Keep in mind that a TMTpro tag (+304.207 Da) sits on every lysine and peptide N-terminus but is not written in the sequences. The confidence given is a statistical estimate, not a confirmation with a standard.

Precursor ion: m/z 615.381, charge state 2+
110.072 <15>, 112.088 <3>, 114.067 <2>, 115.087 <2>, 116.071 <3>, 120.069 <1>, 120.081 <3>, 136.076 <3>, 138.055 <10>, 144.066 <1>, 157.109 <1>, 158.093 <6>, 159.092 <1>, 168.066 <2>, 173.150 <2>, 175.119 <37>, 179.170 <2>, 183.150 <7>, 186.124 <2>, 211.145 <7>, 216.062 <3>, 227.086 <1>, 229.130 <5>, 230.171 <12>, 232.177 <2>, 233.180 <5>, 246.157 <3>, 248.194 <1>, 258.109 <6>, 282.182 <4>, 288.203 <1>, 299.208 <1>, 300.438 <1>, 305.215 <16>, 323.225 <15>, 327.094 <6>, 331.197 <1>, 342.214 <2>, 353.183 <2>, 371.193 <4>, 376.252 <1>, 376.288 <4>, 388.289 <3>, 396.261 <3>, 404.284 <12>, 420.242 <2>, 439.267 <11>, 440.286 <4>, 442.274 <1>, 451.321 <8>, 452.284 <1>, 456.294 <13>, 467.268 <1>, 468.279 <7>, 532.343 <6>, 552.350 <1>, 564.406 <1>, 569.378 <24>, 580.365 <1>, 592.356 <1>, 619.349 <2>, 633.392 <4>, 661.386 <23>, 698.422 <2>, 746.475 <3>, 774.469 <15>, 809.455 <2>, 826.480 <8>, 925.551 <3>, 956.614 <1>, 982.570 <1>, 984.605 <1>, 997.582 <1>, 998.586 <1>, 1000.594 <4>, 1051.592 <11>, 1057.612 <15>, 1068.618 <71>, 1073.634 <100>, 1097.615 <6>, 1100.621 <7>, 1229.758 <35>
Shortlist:
#1 VQELPLAR (prob. 0.99)
Modified residues: only the fixed ones; Calculated monoisotopic mass: 1228.7464 Da; Explained intensity: 40%; Bonds covered: 6 of 7; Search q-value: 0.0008; Protein: Nuclear transcription factor Y subunit gamma (NFYC, Q13952); Order not fixed by the main ion series: P5-L6
Ions assigned: imm. R-NH3 at 112.088; y1-H2O at 157.109; y1-NH3 at 158.093; y1 at 175.119; y2-NH3 at 229.130; y2 at 246.157; int. PLA at 282.182; whole tag at 305.215; y3-NH3 at 342.214; int. QEL-H2O at 353.183; int. QEL at 371.193; a1 at 376.288; b1 at 404.284; y4-NH3 at 439.267; y4 at 456.294; b2 at 532.343; y5-NH3 at 552.350; y5 at 569.378; a3 at 633.392; b3 at 661.386; y6 at 698.422; a4 at 746.475; b4 at 774.469; y7-NH3 at 809.455; y7 at 826.480; a6 at 956.614; b6 at 984.605; p at 1229.758

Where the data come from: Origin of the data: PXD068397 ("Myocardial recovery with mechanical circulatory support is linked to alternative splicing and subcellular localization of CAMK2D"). The sample material stems from Homo sapiens. The proteins were cleaved with trypsin. Instrument used: Q Exactive HF-X. Multiply charged fragments may be listed at their singly charged m/z, since the data were charge-deconvoluted.